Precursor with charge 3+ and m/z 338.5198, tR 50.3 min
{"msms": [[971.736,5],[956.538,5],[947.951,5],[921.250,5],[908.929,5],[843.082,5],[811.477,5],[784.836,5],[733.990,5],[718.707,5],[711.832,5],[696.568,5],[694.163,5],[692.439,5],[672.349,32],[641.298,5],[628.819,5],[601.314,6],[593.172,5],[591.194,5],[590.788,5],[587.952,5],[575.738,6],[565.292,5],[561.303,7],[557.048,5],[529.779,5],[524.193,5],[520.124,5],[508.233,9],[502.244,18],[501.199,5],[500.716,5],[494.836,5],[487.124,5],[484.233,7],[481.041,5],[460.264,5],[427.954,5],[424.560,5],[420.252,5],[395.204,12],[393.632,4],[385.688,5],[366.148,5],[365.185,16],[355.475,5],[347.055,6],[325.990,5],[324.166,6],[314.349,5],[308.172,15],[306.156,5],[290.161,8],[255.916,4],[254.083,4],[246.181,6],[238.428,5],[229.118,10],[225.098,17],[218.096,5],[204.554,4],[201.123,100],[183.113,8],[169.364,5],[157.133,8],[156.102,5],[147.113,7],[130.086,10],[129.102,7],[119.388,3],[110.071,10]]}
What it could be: {"IDIAVHSMK": 0.99}
Mods: none
Formula: C44H76N12O13S
Precursor error: +0.0 ppm
Intensity explained: 46%
Neutral mass: 1012.538 Da
Residues the ladder does not order: I1-D2, S7-M8
Assignments:
mz,ion
147.11,y(1)+
365.19,y(3)+
502.24,y(4)+
601.31,y(5)+
672.35,y(6)+
229.12,b(2)+
129.10,y(1)-H2O+
130.09,y(1)-NH3+
484.23,y(4)-H2O+
201.12,a(2)+
306.16,int VHS-H2O
308.17,int AVH
324.17,int VHS
395.20,int AVHS
110.07,imm. H

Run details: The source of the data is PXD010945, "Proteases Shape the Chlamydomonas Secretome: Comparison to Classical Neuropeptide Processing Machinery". Species sampled: Chlamydomonas reinhardtii. Digestion was done with trypsin. Recorded on Orbitrap Fusion.